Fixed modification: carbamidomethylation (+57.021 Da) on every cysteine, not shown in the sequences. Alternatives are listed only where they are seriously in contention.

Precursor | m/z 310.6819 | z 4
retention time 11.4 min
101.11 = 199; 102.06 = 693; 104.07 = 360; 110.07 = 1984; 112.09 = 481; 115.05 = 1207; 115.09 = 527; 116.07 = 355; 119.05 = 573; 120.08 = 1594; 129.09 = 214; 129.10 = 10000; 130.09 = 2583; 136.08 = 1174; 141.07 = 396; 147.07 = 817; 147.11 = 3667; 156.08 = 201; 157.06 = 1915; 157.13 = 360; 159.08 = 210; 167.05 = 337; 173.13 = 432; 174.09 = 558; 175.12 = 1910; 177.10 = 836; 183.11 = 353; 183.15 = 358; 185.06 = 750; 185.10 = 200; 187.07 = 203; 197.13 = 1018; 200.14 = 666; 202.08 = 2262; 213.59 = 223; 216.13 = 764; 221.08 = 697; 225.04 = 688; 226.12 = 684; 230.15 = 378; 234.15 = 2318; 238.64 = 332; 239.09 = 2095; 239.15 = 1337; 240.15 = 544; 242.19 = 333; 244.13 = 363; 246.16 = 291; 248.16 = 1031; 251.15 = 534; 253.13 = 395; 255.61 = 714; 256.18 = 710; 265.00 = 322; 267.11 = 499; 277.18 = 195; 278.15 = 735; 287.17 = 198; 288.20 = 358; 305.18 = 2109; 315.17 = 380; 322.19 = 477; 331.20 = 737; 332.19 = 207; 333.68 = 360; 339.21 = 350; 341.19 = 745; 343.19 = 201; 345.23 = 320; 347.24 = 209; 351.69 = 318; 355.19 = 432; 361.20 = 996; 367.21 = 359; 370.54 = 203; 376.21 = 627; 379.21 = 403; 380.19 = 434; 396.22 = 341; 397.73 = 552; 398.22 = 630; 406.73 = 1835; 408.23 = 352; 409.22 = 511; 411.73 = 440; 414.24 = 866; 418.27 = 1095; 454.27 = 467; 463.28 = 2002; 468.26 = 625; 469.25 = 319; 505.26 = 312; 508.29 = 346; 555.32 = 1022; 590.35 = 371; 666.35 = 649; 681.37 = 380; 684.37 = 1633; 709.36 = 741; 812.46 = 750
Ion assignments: {"immonium K": 101.11, "immonium E": 102.06, "immonium H": 110.07, "y1-H2O": 129.10, "y1-NH3": 130.09, "y1": 147.11, "a2": 173.13, "b2-H2O": 183.11, "y2-H2O": 216.13, "y2": 234.15, "a3": 287.17, "y3": 305.18, "b3": 315.17, "HLA internal": 322.19, "y6-H2O++": 333.68, "b6++": 343.19, "y10+++": 376.21, "EHL internal": 380.19, "y7-H2O++": 397.73, "y7-NH3++": 398.22, "y7++": 406.73, "b7++": 411.73, "y4": 418.27, "y8-H2O++": 454.27, "y8++": 463.28, "LKEH internal": 508.29, "y5": 555.32, "y6-H2O": 666.35, "y6": 684.37, "y7": 812.46}
Top hit: ISNLKEHLASK [secure]
Mods: none | Formula: C54H94N16O17 | Calculated monoisotopic mass: 1238.6983 Da | Mass error: +0.2 ppm | Matched intensity: 48% | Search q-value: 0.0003 | Protein: Ankycorbin (RAI14, Q9P0K7) | Residues: 751-761 | Taxon: Homo sapiens

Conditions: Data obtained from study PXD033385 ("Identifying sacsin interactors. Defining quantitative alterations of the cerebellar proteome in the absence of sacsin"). Organisms in this study: Homo sapiens and Mus musculus. The sample: strain: SH-SY5Y; material: SH-SY5Y cells differentiated into neurons; genotype: wild type; treatment: anti-sacsin immunoprecipitation; extract: sacsin immunoprecipitation eluate; method: Q Exactive HF. Digestion of the proteins employed trypsin. Frag. method: HCD.